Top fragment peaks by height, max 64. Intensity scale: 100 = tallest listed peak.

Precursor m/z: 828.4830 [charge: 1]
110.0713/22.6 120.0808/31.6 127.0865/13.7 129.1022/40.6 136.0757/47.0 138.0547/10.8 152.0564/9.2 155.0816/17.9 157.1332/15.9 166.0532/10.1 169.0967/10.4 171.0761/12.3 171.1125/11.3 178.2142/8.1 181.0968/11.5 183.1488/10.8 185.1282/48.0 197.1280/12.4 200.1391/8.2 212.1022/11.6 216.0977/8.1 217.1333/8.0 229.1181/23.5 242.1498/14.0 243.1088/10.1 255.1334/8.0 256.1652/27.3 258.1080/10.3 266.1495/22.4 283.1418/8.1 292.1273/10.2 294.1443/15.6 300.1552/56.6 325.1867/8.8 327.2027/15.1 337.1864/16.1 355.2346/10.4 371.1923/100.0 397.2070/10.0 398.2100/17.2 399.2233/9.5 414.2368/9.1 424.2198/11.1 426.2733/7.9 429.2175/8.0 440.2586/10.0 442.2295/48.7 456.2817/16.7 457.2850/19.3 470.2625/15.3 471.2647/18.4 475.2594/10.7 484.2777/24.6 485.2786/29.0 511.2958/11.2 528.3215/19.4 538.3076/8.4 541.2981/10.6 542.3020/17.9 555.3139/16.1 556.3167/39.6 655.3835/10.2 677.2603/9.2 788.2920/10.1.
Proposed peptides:
1. AVEALAAAL (fair)
2. LDAALALAA (speculative)
More than one peptide fits the precursor and some of the fragments.
Annotation, taking the likeliest candidate: 371.19: b4 | 300.16: b3 | 185.13: y2-H2O | 256.17: y3-H2O | 484.28: b5 | 456.28: a5 | 555.31: b6 | 327.20: y4-H2O | 171.11: b2

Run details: The sample was prepared from Homo sapiens. The sample: extract: HLA-I bound peptides (immunoprecipitation). Enzyme field: none; sample not digested. Data were collected with HCD fragmentation on Orbitrap Fusion Lumos.